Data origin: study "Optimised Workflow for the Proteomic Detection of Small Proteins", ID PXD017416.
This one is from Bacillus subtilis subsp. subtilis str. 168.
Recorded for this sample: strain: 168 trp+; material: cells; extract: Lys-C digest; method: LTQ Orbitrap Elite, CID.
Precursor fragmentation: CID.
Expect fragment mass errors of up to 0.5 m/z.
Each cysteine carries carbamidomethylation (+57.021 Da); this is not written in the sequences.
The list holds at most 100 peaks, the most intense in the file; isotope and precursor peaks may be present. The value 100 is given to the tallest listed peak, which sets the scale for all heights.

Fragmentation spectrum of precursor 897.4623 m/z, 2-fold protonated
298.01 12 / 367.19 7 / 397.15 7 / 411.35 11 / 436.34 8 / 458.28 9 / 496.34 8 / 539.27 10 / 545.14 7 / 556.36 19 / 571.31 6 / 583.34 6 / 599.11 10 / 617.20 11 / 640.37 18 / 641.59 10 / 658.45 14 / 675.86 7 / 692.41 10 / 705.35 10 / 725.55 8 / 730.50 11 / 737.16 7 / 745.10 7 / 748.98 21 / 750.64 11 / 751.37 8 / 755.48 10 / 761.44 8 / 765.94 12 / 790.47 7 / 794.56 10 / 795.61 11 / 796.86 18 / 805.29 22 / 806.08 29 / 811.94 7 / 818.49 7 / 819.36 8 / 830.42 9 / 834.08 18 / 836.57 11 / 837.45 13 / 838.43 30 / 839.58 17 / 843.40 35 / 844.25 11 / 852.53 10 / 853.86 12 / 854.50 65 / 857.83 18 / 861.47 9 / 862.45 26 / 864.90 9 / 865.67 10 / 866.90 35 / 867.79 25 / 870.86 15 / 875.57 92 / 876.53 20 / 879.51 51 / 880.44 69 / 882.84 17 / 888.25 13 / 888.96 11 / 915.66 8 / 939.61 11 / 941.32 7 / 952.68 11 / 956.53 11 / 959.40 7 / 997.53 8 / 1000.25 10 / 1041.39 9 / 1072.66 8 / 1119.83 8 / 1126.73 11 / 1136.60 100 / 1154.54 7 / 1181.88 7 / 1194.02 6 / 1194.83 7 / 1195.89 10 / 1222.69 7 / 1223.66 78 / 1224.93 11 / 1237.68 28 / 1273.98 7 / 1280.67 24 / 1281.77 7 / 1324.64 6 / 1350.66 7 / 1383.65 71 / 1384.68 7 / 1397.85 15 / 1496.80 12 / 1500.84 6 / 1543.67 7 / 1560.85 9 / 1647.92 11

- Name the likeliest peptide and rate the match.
  AILICSPSNPTGSVYSK, 99%

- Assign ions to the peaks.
  397.15 [y3] | 496.34 [y4] | 583.34 [y5] | 838.43 [y8] | 1136.60 [y11] | 1223.66 [y12] | 1383.65 [y13] | 692.41 [y13 2+] | 1496.80 [y14] | 748.98 [y14 2+] | 411.35 [b4] | 571.31 [b5] | 658.45 [b6] | 755.48 [b7] | 956.53 [b9] | 1154.54 [b11] | 1397.85 [b14] | 1560.85 [b15] | 1647.92 [b16] | 1280.67 [b13-H2O] | 1543.67 [b15-NH3] | 640.37 [y6 or b6-H2O] | 839.58 [y8 M+1] | 1384.68 [y13 M+1]

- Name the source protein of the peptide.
  Putative aminotransferase YugH (yugH, Q795M6), residues 165 to 181.